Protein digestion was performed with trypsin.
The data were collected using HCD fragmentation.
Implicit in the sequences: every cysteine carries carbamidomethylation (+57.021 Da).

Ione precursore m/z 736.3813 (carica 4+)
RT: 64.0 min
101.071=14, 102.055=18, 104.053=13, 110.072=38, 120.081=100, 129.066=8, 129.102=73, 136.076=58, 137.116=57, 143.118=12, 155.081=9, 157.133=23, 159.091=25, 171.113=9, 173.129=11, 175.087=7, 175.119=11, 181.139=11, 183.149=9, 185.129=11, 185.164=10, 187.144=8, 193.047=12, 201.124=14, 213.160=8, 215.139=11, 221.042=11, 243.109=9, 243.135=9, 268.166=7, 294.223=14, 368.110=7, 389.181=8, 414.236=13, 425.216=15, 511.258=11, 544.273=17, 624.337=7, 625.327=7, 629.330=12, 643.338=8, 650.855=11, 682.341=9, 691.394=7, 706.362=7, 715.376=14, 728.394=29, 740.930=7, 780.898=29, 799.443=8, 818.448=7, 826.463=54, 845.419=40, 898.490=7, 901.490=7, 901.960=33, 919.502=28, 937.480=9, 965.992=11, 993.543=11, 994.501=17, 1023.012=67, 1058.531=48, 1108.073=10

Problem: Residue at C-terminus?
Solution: R (arginine).

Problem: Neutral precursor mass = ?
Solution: 2941.496 Da = 4 × (m/z − 1.00728).

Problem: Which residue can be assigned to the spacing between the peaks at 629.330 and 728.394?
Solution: It works out to 99.064, which fits valine (V) (residue mass 99.068).

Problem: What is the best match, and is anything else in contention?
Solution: AIKNDSVVAGGGAIEMELSKYLRDYSR [99%]

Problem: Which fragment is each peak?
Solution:
101.07,internal AG-CO
102.06,imm E
104.05,imm M
129.07,internal AG
136.08,imm Y
143.12,internal VA-CO
157.13,a2
171.11,internal VA
173.13,internal LS-CO
175.12,y1
185.13,b2
201.12,internal LS
215.14,internal IE-CO
243.11,internal AGGG
243.14,internal IE
414.24,b8++
425.22,y3
625.33,y15+++
629.33,b6
650.86,y10++
682.34,y18+++
715.38,y11++
728.39,b7
780.90,y12++
845.42,y13++
901.96,y14++
937.48,y15++
965.99,y16++
994.50,y17++
1023.01,y18++
1058.53,y19++
1108.07,y20++

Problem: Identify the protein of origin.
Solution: T-complex protein 1 subunit eta (CCT7, Q99832), residues 399 to 425.